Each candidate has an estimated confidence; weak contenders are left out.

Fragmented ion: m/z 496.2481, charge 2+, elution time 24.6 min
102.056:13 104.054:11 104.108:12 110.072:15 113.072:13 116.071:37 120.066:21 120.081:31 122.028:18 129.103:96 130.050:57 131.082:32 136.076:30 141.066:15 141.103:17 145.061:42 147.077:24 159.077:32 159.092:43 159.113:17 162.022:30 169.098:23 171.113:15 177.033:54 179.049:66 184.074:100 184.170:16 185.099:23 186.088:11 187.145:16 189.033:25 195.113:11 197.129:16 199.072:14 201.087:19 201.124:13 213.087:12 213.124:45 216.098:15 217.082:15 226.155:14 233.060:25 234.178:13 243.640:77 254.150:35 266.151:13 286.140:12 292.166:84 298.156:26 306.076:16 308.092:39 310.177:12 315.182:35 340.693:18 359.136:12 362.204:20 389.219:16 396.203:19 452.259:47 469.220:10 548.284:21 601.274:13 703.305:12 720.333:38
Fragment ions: 120.066 [y1+ +T] | 362.204 [y3+ +KN] | 548.284 [y4+ +W] | 720.333 [y6+ +GD] | 159.077 [b2+ +GT] | 102.056 [y1-H2O+] | 216.098 [y2-H2O+] | 217.082 [y2-NH3+] | 703.305 [y6-NH3+] | 141.066 [b2-H2O+] | 254.150 [b3-H2O+] | 131.082 [a2+] | 159.092 [W immonium]
What it could be:
1. GTIGDWKNT, probability 99%
Error: +4.6 ppm; Explained intensity: 18%; Precursor neutral mass: 990.482 Da; Residues the ladder does not order: G1-T2, G4-D5, K7-N8

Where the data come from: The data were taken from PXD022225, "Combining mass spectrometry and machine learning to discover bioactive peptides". The sample was prepared from Mus musculus. Sample conditions: material: liver; strain: C57BL/KS; genotype: Lepr db/+; health: lean control; time: age 15 weeks. No protease was used to prepare these peptides. Fragmentation mode: HCD.